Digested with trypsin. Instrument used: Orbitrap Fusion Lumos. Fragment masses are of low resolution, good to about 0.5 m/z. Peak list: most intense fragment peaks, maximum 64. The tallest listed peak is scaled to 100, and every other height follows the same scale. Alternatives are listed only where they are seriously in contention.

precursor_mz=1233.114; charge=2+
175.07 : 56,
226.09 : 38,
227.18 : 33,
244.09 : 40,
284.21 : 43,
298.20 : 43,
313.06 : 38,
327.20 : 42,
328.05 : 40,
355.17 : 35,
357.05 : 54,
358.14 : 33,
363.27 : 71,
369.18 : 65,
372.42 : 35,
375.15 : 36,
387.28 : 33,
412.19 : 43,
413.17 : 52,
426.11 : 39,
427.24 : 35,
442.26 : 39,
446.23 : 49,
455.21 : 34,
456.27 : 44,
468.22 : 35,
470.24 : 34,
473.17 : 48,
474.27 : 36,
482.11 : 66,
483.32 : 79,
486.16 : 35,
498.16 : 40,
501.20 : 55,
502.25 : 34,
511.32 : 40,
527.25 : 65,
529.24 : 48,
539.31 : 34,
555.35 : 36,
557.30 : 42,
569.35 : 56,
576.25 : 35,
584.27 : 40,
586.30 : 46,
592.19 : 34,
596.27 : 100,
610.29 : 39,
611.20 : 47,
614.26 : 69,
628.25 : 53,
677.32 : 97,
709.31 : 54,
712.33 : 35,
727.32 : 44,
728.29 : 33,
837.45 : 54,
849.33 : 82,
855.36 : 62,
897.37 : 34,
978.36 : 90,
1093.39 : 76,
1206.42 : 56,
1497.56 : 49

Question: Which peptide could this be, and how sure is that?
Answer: GGSVEALLGAIYQLDEGDTNVSTR 0.99

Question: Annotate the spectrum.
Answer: 596.27 -> b7-H2O, 677.32 -> y6, 978.36 -> y9, 849.33 -> y8, 1093.39 -> y10, 363.27 -> y3, 614.26 -> b7, 855.36 -> b10, 175.07 -> y1, 1206.42 -> y11, 501.20 -> b6, 709.31 -> b8-H2O, 1497.56 -> y13, 727.32 -> b8, 576.25 -> y5

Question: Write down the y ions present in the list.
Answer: y1, y3, y5, y6, y8, y9, y10, y11 and y13.

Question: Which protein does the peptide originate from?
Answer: Uncharacterized protein (SPN3US_0243, G5DEY6), residues 318 to 341.